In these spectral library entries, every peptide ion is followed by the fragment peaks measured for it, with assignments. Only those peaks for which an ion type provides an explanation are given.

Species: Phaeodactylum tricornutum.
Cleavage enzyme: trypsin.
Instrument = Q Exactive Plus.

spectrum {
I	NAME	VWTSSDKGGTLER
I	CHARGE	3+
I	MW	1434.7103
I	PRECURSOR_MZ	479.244
#m/z (Th)|I|Annotation
102.055|11|imm. E
158.092|8|y(1)-NH3+
159.091|41|imm. W
175.118|67|y(1)+
258.159|36|a(2)+
286.154|19|b(2)+
304.161|8|y(2)+
380.718|16|y(7)++
438.227|9|y(8)++
481.746|17|y(9)++
516.253|7|y(10)-H2O++
525.263|26|y(10)++
566.777|7|b(11)++
567.278|9|y(11)-NH3++
575.312|19|y(5)+
575.785|51|y(11)++
632.333|100|y(6)+
760.428|29|y(7)+
875.458|13|y(8)+
962.487|18|y(9)+
1049.522|11|y(10)+
}
Confidence: 99%

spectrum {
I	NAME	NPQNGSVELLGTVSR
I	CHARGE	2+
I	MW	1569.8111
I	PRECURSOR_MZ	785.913
#m/z (Th)|I|Annotation
158.091|11|y(1)-NH3+
175.118|81|y(1)+
184.107|17|a(2)+
212.101|31|b(2)+
323.133|35|b(3)-NH3+
340.158|46|b(3)+
519.285|77|y(5)+
632.368|34|y(6)+
728.885|22|y(14)++
745.452|49|y(7)+
874.497|71|y(8)+
973.571|43|y(9)+
1060.591|35|y(10)+
1117.615|70|y(11)+
1231.655|100|y(12)+
1342.689|18|y(13)-NH3+
1359.721|23|y(13)+
}
Confidence: 99%

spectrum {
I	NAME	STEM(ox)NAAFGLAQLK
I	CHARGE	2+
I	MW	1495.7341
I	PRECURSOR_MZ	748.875
#m/z (Th)|I|Annotation
171.076|30|b(2)-H2O+
189.086|14|b(2)+
242.149|35|GLA internal
260.196|37|y(2)+
300.119|31|b(3)-H2O+
313.186|14|LAQ internal
318.129|13|b(3)+
333.121|15|M(ox)NA internal
388.255|19|y(3)+
459.292|45|y(4)+
562.180|14|b(5)-NH3+
572.375|13|y(5)+
629.397|60|y(6)+
759.438|26|y(7)-NH3+
776.463|100|y(7)+
847.502|100|y(8)+
918.541|35|y(9)+
1032.583|48|y(10)+
1115.611|14|y(11)-CH4SO+
1179.623|16|y(11)+
}
Confidence: 99%